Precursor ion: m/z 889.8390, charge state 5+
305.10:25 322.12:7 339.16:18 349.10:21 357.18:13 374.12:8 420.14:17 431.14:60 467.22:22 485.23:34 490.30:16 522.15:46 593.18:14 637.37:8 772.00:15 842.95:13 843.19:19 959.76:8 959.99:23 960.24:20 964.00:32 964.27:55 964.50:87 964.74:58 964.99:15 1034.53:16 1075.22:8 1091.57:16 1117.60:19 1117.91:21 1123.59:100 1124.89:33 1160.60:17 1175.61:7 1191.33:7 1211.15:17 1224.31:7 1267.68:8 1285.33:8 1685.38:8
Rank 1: (ac)-MMC(cam)GAPSATQPATAETQHIADQVRSQLEEKENKKFPVFK
Match probability: 60%
Precursor neutral mass: 4444.159 Da
Peak labels:
  490.30 y4
  637.37 y5
  1123.59 y29 3+
  305.10 b2
  522.15 b4
  593.18 b5
  349.10 int(MC(cam)G)
  357.18 int(PSAT)
  420.14 int(MC(cam)GA)
  485.23 int(PSATQ)

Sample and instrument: Taxon: Homo sapiens. Recorded for this sample: material: urine; method: MStern blot, Q Exactive, 75 min gradient, DDA. Protease: trypsin. Ions fragmented via HCD.